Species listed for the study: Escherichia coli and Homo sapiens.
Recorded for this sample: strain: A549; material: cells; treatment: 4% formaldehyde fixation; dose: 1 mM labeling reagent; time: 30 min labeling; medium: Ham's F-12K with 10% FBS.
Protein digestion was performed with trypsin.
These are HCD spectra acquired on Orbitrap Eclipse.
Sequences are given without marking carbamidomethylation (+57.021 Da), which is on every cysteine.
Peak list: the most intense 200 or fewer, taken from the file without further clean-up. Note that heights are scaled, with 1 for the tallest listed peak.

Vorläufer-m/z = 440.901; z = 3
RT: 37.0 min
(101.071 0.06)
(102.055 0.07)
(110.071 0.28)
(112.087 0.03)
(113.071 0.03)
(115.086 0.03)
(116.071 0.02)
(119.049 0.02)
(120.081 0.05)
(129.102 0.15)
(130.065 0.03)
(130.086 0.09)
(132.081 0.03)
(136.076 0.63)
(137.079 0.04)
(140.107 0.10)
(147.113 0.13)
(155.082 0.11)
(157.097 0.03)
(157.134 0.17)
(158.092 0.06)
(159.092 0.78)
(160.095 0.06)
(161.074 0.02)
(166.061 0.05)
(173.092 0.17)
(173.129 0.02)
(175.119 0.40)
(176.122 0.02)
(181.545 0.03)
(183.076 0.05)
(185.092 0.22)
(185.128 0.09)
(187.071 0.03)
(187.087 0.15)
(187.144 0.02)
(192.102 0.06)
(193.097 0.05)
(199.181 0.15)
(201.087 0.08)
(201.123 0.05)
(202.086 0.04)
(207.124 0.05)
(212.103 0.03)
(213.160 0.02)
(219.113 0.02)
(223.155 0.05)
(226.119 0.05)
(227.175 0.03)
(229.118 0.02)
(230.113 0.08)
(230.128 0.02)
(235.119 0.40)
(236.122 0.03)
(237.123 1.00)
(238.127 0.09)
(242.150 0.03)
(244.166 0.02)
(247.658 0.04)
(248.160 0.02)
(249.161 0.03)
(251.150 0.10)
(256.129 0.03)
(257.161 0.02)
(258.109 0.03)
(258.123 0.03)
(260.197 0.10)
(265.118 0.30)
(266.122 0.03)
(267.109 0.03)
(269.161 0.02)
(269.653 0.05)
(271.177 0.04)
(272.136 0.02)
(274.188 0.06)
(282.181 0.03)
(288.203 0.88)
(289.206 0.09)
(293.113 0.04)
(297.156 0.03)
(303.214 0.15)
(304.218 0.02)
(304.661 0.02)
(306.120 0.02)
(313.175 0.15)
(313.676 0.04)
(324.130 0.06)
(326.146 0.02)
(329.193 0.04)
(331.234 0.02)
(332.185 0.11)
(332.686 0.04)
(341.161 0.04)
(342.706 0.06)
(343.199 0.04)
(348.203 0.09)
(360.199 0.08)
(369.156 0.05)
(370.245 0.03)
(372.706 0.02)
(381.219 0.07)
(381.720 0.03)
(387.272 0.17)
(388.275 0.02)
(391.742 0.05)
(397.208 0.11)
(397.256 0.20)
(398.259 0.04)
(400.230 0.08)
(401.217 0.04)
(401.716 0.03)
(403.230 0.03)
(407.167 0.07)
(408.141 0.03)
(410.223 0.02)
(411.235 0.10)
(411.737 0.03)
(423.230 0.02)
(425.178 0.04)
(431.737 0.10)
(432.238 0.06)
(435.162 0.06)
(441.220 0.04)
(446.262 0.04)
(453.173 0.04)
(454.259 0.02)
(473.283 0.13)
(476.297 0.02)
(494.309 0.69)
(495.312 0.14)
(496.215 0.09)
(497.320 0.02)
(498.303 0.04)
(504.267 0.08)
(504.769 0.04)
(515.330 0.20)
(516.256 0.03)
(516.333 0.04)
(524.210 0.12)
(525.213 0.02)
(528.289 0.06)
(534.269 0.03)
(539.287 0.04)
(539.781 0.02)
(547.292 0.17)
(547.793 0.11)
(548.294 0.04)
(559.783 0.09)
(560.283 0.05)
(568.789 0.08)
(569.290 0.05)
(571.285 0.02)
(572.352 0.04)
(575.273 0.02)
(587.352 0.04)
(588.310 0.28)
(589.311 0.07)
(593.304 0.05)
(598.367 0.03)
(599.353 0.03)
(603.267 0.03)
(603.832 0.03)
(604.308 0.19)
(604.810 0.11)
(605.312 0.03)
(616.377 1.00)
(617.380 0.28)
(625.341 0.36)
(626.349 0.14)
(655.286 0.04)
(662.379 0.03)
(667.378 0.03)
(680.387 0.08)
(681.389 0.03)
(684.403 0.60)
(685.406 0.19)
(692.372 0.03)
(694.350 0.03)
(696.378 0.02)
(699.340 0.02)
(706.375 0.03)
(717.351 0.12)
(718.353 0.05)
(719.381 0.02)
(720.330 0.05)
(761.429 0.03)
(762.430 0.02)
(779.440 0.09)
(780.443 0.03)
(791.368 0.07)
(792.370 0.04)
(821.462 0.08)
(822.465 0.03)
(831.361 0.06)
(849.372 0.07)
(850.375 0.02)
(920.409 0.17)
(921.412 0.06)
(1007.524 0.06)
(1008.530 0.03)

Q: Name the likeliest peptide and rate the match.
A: IAEGEHPK(prop)DIR, 0.90

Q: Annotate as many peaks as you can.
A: 175.119 is y1 | 288.203 is y2 | 403.230 is y3 | 587.352 is y4 | 684.403 is y5 | 342.706 is y5++ | 821.462 is y6 | 411.235 is y6++ | 1007.524 is y8 | 504.267 is y8++ | 568.789 is y9++ | 604.308 is y10++ | 185.128 is b2 | 158.092 is y1-NH3 | 271.177 is y2-NH3 | 667.378 is y5-NH3 | 559.783 is y9-H2O++ | 157.134 is a2 | 258.109 is AEG internal | 306.120 is GEH-H2O internal | 324.130 is GEH internal | 397.208 is PK(prop)D internal | 453.173 is EGEH internal | 534.269 is HPK(prop)D internal | 102.055 is immonium E | 110.071 is immonium H | 112.087 is immonium R-NH3 | 176.122 is y1 isotope | 289.206 is y2 isotope | 411.737 is y6++ isotope | 504.769 is y8++ isotope | 560.283 is y9-H2O++ isotope | 569.290 is y9++ isotope | 604.810 is y10++ isotope | 605.312 is y10++ 2nd isotope | 685.406 is y5 isotope | 822.465 is y6 isotope | 1008.530 is y8 isotope

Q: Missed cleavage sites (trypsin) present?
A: None were missed.